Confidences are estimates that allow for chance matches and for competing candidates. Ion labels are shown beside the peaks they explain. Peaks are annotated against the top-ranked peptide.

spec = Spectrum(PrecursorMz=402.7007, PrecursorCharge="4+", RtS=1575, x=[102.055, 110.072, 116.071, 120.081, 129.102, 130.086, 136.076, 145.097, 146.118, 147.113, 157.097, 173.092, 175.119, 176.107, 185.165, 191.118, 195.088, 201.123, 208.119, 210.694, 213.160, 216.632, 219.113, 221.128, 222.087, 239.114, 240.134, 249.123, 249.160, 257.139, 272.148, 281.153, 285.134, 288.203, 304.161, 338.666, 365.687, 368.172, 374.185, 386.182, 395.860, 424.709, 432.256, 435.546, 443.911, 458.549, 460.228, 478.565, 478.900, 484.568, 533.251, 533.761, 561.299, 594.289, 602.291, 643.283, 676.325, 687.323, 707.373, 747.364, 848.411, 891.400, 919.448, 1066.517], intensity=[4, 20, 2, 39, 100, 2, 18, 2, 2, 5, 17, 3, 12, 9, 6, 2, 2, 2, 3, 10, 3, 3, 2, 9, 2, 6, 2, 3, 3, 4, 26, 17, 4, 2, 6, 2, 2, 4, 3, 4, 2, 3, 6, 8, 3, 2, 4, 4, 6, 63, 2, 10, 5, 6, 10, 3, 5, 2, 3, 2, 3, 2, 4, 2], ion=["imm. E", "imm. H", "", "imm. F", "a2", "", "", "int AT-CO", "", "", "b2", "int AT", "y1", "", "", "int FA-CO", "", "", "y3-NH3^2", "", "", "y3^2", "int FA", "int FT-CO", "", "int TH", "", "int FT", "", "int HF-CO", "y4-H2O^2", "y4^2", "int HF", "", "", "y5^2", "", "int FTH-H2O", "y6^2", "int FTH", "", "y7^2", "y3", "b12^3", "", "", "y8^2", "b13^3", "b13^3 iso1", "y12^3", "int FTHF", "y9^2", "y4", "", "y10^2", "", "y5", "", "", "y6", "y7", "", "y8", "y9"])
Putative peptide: GVFTHFATADEKER (99%)
Formula: C71H106N20O23; Calculated monoisotopic mass: 1606.7740 Da; Bonds covered: 11 of 13; Source protein: Alanine racemase 1 (alr1, P10725); Taxon: Bacillus subtilis; Neutral mass: 1606.774 Da

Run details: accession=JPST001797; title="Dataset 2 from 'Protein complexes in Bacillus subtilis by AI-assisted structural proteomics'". This sample is of Bacillus subtilis subsp. subtilis str. 168 origin. In-cell DSSO crosslinking, lysis, insoluble debris fraction, tryptic digestion, SCX enrichment/fractionation then peptide SEC; LC-MS/MS on Q Exactive HF with Ultimate 3000 UHPLC. Sample conditions: strain: 168; material: cell debris (insoluble fraction); treatment: in-cell crosslinking with DSSO; fraction: SCX 14. Digestion: trypsin. Recorded on Q Exactive HF.